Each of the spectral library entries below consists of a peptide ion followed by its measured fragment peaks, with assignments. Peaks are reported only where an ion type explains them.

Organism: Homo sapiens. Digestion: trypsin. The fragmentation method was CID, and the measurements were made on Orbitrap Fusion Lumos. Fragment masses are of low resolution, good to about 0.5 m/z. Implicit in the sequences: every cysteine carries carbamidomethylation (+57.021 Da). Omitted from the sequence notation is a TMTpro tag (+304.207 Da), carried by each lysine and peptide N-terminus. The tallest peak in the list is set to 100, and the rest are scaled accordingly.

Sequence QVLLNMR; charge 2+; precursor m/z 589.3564
[
433.34;23.7 b1
532.50;23.7 b2
580.49;100.0 parent-H2O^2
645.43;32.3 b3
745.44;30.4 y6
758.57;24.3 b4
872.52;21.8 b5
1003.55;15.6 b6
]
P(correct): 0.98

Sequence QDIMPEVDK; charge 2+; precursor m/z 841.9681
[
451.41;49.9 y1
548.44;50.0 b2
566.31;11.9 y2
661.37;45.8 b3
665.48;13.4 y3
792.51;100.0 b4
833.12;50.6 parent-H2O^2
891.46;80.9 y5
892.45;14.0 y5 13C
1018.55;10.2 b6
1022.42;33.0 y6
1135.59;36.9 y7
1136.70;7.6 y7 13C
1232.75;56.6 b8
1250.60;13.0 y8
]
P(correct): 0.99

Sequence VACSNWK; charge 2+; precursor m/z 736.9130
[
376.39;25.9 a1
404.49;55.0 b1
451.46;66.4 y1
475.28;22.4 b2
635.33;29.2 b3
637.48;20.6 y2
727.74;67.3 parent-H2O^2
836.43;21.3 b5
838.47;26.6 y4
998.61;27.6 y5
1069.73;100.0 y6
]
P(correct): 0.99

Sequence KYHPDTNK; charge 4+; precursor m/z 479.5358
[
417.48;36.8 b5^3
440.02;53.2 y5^2
451.20;18.0 y1
452.26;2.7 y1 13C
475.18;29.6 parent-H2O^4
519.51;100.0 b3^2
565.27;6.2 y2
625.25;2.2 b5^2
666.44;10.8 y3
667.52;2.4 y3 13C
]
P(correct): 0.95